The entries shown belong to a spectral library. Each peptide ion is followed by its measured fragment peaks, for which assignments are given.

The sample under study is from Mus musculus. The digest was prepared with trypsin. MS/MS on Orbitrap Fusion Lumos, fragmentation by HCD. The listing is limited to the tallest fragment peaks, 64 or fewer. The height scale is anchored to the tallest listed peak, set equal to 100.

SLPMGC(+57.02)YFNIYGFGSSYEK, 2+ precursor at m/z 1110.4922
129.10 11 y1-H2O
136.07 11 immonium Y
147.11 12 y1
152.89 7
153.10 30
153.82 8
162.75 7
168.67 9
173.13 42 a2
173.49 90
177.62 8
201.10 47 PM-CO internal
201.12 17 b2
229.10 20 PM internal
258.14 17 y2-H2O
276.16 12 y2
286.12 33 PMG internal
298.18 25 b3
349.10 9 MGC(+57.02) internal
355.14 13
381.12 10 GC(+57.02)Y internal
418.16 20
439.22 13 y3
446.15 36 PMGC(+57.02) internal
468.23 16 b5-H2O
526.25 12 y4
581.23 24
609.21 23 PMGC(+57.02)Y internal
613.28 19 y5
670.31 74 y6
728.29 12
756.29 24
817.38 32 y7
870.33 21
874.39 100 y8
983.42 24
984.43 13
1001.93 14
1010.44 80 y17^2+
1037.46 96 y9
1150.54 27 y10
1264.58 39 y11
1411.65 25 y12
1575.70 13
1791.77 14 y15
1905.75 10
Assignment confidence: 0.99

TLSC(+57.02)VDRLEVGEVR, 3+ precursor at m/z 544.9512
120.08 2
129.10 3
136.08 6
143.12 3
147.11 2
169.13 2
173.13 7 LS-CO internal
173.49 6
173.51 3
175.12 6 y1
178.05 3
185.16 2
187.14 52 a2
187.16 2
200.14 2
201.12 2 LS internal
210.03 3
213.16 1
215.14 10 b2
242.15 2
248.07 2 SC(+57.02) internal
257.16 2 y2-NH3
274.19 14 y2
293.04 1
412.19 2
443.23 1 y4-NH3
460.25 3 y4
479.28 8 y8^2+
487.27 3
536.79 4 y9^2+
537.22 1
538.95 2 parent-H2O^3+
541.29 2
559.33 7 y5
586.33 13 y10^2+
618.27 1
664.36 1
664.85 1
665.37 2
666.35 12 y11^2+
688.36 3 y6
688.84 1
697.37 4
699.42 6
700.86 4 y12-H2O^2+
709.86 100 y12^2+
710.99 1
714.85 2
724.30 2
757.36 2
766.41 3 y13^2+
766.91 4 y13^2+ M+1
801.45 2 y7
812.50 3
823.38 1
844.45 2
860.40 4
862.44 3
876.46 1
887.37 8
988.44 2
1046.61 2
1145.53 7
1347.15 1
Assignment confidence: 0.99

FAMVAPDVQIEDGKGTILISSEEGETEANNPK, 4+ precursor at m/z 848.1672
120.08 28 immonium F
173.48 20
173.50 78
187.07 13 EG internal
191.12 32 a2
199.18 10
203.12 17
210.02 11
213.09 16 PD internal
217.08 13 SE internal
219.11 58 b2
244.17 41 y2
259.09 9 EE internal
290.15 15
302.15 17 AMV internal
305.13 16
312.16 13 PDV internal
318.18 9
350.15 50 b3
358.21 20 y3
373.19 18 AMVA internal
383.19 9 VAPD internal
389.22 10
415.20 15
440.21 24 PDVQ internal
449.22 28 b4
472.25 22 y4
492.26 11 a5
511.25 11
520.26 32 b5
543.29 68 y5
553.30 17 PDVQI internal
575.07 9
668.32 12
672.33 46 y6
682.34 11 PDVQIE internal
710.38 12
734.85 15
773.38 81 y7
797.38 12
814.43 19
831.41 16 b8
839.44 14
841.44 11
902.43 22 y8
927.50 11
941.43 9 y9-H2O
942.44 11 b9-NH3
947.46 12
959.45 100
968.50 10
982.48 12
1065.52 10
1066.51 12
1070.47 14 y10-H2O
1088.49 41 y10
1095.55 9
1098.49 25
1155.05 26
1304.56 13 y12
1306.63 9
1335.64 12
1366.73 12
1391.59 11 y13
Assignment confidence: 0.99

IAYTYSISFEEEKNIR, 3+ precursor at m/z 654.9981
129.10 36
136.08 100 immonium Y
143.12 45
157.13 54 a2
171.11 27
173.49 20
175.12 27 y1
178.05 13
185.13 45 b2
201.12 17 SI internal
210.02 41
237.12 34 YT-CO internal
244.16 24
262.14 16
265.12 30 YT internal
295.14 21
331.67 14
332.17 16
361.21 18
403.21 15
403.71 15
417.17 49
493.21 14
494.21 14
495.21 21
497.20 14
501.77 22
513.32 16 y4-NH3
530.34 18 y4
569.35 20
570.35 32
576.29 34 y9^2+
606.36 17
632.83 15 y10^2+
633.33 16 y10^2+ M+1
640.39 19
659.38 20 y5
676.35 51 y11^2+
691.33 14
757.88 58 y12^2+
770.44 14
771.43 14
788.43 31 y6
789.42 19
805.42 22
808.40 51 y13^2+
871.48 18
872.48 23
889.94 39 y14^2+
890.44 48 y14^2+ M+1
894.99 19
895.49 53
917.47 44 y7
925.45 16 y15^2+
925.95 26 y15^2+ M+1
954.44 14
1058.58 14
1064.54 33 y8
1067.52 25
1151.57 88 y9
1264.65 15 y10
1295.78 13
1296.78 14
1351.68 18 y11
Assignment confidence: 0.99

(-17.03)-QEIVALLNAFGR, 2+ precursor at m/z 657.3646
130.50 6
130.61 7
131.94 5
135.14 5
139.07 5
161.67 6
171.30 6
173.50 100
177.11 7
201.26 7
210.02 10
326.17 8 a3
327.18 8
354.16 25 b3
415.28 11
425.24 11 a4
450.25 11 y4
453.24 39 b4
473.15 7
491.17 11
524.27 21 b5
564.29 33 y5
565.21 17
643.76 7
677.37 47 y6
790.46 31 y7
861.50 62 y8
960.56 13 y9
Assignment confidence: 0.99

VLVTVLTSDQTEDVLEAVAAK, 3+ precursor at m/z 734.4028
120.08 14
129.10 12 y1-H2O
147.11 21 y1
173.13 14
173.49 100
185.16 56 a2
185.18 8
201.10 9
201.12 28 y2-NH3
210.02 13
213.16 96 b2
215.14 9 LT internal
218.15 12 y2
229.10 18
244.09 11 DQ internal
250.02 19
259.04 11
279.17 12
282.18 21
289.19 44 y3
296.20 9 LVT-H2O internal
310.18 24
312.23 19 b3
314.21 16 LVT internal
342.18 32
357.28 9
388.08 17
388.26 21 y4
395.26 38 b4-H2O
412.12 25
413.28 26 b4
417.20 8 LTSD internal
425.20 14
432.17 9 TSDQ internal
459.29 27 y5
484.11 10
494.34 23 b5-H2O
502.12 37
507.26 55
508.35 12
512.35 11 b5
526.36 12
538.28 21
570.19 16
587.21 20
588.34 68 y6
607.42 10 b6-H2O
615.21 56
615.31 10
701.42 99 y7
708.46 10 b7-H2O
724.37 57
780.39 9
800.49 25 y8
828.41 9
837.45 76
881.49 9
915.52 62 y9
950.54 11
1026.56 9 y10-H2O
1044.56 39 y10
1094.52 10
1145.61 38 y11
1256.66 8
Assignment confidence: 0.99